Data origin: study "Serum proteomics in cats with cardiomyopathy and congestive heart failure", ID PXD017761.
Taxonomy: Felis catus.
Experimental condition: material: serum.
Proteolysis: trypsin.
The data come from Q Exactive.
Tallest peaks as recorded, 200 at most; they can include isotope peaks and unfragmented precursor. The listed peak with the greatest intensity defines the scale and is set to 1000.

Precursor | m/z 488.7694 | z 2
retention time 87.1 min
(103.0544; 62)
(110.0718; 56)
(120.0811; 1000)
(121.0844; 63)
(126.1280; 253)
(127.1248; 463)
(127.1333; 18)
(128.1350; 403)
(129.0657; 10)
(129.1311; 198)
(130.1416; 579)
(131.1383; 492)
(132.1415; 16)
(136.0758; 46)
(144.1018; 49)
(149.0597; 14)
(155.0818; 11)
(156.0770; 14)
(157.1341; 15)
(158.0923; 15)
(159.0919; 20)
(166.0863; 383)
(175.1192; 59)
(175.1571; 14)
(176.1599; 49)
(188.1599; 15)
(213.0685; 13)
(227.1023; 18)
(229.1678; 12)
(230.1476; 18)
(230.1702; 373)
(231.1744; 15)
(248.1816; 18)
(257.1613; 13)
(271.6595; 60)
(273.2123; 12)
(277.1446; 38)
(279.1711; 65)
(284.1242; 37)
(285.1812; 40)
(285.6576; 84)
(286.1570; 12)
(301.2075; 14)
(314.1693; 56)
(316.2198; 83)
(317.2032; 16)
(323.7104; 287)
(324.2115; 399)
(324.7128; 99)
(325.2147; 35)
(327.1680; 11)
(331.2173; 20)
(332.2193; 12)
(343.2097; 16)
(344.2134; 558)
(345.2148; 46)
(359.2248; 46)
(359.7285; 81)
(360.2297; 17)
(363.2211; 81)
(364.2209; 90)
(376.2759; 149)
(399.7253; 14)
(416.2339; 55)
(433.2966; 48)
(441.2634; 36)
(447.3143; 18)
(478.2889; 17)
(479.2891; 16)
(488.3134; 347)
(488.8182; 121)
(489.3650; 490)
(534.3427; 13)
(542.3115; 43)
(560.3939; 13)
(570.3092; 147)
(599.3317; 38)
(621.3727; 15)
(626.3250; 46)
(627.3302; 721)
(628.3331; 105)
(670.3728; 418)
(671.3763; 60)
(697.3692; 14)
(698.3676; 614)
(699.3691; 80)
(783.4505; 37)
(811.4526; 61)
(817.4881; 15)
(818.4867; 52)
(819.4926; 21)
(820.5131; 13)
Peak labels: 166.0863 y1; 279.1711 y2; 344.2134 b1; 441.2634 b2; 570.3092 b3; 627.3302 b4; 698.3676 b5; 811.4526 b6; 316.2198 a1; 542.3115 a3; 599.3317 a4; 670.3728 a5; 129.0657 internal GA; 227.1023 internal PE; 284.1242 internal PEG; 120.0811 Imm-F; 230.1702 tag ion; 126.1280 reporter; 127.1248 reporter; 127.1333 reporter; 128.1350 reporter; 129.1311 reporter; 130.1416 reporter; 131.1383 reporter; 121.0844 Imm-F M+1; 132.1415 reporter M+1; 231.1744 tag ion M+1; 345.2148 b1 M+1; 628.3331 b4 M+1; 671.3763 a5 M+1; 699.3691 b5 M+1
Call: [TMT6plex]-NPEGALF
P(correct): 98%
Could also be: -
Precursor error: +1.4 ppm
Explained intensity: 68%
Backbone bonds with an ion: 6 of 6
Order taken from the database: none